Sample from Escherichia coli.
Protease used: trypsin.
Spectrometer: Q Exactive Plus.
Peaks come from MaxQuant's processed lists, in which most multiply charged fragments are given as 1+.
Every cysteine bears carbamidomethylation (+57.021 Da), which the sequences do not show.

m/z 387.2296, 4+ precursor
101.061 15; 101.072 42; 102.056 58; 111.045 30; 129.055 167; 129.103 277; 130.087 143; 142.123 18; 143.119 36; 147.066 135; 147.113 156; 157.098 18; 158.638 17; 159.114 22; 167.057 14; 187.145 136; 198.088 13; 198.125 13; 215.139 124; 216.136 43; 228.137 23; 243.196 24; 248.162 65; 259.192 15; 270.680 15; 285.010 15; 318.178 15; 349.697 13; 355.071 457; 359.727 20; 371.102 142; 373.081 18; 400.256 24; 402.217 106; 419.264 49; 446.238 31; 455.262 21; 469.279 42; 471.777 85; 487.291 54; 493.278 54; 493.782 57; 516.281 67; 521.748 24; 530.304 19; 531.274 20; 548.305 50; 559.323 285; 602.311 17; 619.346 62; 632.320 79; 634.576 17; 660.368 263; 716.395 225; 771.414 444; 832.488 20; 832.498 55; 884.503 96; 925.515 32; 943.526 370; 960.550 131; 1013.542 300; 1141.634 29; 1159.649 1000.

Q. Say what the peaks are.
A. y1 147.113; y2 248.162; y6++ 359.727; y7 832.488; y8 960.550; b2 216.136; b4 400.256; b5 487.291; y1-H2O 129.103; y1-NH3 130.087; y8-NH3 943.526; y8-H2O++ 471.777; b2-H2O 198.125; b5-H2O 469.279; imm(Q) 101.072

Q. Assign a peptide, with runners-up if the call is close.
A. SKIASVQNTQKITK, probability 99%

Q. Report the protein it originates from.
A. ATP synthase gamma chain (atpG, P0ABA8), residues 9 to 22.

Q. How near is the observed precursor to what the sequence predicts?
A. By calculation the m/z is 387.2294, which means an error of +0.4 ppm.